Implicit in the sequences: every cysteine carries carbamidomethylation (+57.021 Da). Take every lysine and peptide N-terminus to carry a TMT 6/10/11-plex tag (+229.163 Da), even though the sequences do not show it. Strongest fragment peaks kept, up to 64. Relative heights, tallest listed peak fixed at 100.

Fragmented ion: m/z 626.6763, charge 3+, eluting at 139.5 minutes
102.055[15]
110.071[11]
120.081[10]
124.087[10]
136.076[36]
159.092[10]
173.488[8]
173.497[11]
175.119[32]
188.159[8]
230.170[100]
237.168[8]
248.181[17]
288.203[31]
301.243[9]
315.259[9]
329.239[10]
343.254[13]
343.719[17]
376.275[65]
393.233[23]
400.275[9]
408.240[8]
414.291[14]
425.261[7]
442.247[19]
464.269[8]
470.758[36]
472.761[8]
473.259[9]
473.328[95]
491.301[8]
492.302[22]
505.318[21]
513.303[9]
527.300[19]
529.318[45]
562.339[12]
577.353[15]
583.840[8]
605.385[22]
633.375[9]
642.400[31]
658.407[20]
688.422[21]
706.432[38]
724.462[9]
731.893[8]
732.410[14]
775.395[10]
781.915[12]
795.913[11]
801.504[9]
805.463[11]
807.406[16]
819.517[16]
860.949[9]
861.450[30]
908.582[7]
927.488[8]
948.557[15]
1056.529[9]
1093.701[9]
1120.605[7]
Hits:
* VAEIYEEELRELR	very strong, 99%
Elemental formula: C80[13C]4H137N20[15N]O27
Theoretical neutral mass: 1877.0097 Da
Explained intensity: 35%
Observed mass: 1877.007 Da
Order taken from the database: L9-E11
What each peak is: 230.170 (intact tag) | 529.318 (b3) | 136.076 (Imm-Y) | 175.119 (y1) | 642.400 (b4) | 288.203 (y2) | 343.719 (y5^2) | 102.055 (Imm-E) | 805.463 (b5) | 795.913 (b11^2) | 775.395 (y12^2) | 329.239 (b1) | 473.259 (y7^2 M+1) | 400.275 (b2) | 301.243 (a1) | 1056.529 (y8-17) | 472.761 (y7^2) | 927.488 (y7-17) | 408.240 (y6^2)

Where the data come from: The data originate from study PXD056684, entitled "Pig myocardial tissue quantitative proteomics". The sample comes from Sus scrofa domesticus. Experimental condition: strain: Large White; material: myocardial tissue. Cleaved with trypsin. Instrument: Orbitrap Fusion, HCD.